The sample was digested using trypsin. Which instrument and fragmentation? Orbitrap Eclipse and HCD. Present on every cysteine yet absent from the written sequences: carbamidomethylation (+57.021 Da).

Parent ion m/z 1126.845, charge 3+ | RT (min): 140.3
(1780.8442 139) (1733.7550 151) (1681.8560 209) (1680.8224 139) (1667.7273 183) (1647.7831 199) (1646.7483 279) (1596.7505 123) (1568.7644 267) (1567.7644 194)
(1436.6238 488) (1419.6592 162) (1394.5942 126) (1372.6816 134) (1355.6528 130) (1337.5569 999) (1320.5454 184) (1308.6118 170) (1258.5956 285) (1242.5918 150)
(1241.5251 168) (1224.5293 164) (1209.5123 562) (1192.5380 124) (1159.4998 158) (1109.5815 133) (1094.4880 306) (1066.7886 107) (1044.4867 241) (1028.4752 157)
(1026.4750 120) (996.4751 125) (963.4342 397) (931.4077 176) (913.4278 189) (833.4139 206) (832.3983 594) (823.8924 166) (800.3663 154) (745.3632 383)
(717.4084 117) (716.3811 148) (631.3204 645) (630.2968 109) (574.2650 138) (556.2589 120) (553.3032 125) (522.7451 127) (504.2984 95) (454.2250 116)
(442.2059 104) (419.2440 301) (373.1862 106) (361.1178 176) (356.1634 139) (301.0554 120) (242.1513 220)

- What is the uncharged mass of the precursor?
  Multiplying (m/z − 1.00728) by 3 gives a neutral mass of 3377.513 Da.

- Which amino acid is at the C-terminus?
  The residue is arginine (R).

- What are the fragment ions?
  419.24 -> y3 +LMR, 631.32 -> y5 +PD, 745.36 -> y6 +N, 832.40 -> y7 +S, 963.43 -> y8 +M, 1094.49 -> y9 +M, 1209.51 -> y10 +D, 1337.56 -> y11 +Q, 1436.62 -> y12 +V, 1646.75 -> y14 +PL, 823.89 -> y14^2, 242.15 -> b2 +QL, 373.19 -> b3 +M, 574.27 -> b5 +SN, 800.37 -> b7 +PE, 931.41 -> b8 +M, 1044.49 -> b9 +L, 1372.68 -> b12 +SQI, 1320.55 -> y11-NH3, 1159.50 -> y20-NH3^2, 356.16 -> b3-NH3, 442.21 -> b4-H2O, 556.26 -> b5-H2O, 1026.48 -> b9-H2O, 1355.65 -> b12-NH3, 361.12 -> internal-MDN

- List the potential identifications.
  1) QLMSNPEMLSQIMDNPLVQDMMSNPDLMR (confidence 99%)

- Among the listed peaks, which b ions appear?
  b2, b3, b5, b7, b8, b9 and b12.

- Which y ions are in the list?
  y3, y5, y6, y7, y8, y9, y10, y11, y12 and y14.

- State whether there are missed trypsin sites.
  Missed cleavages: none.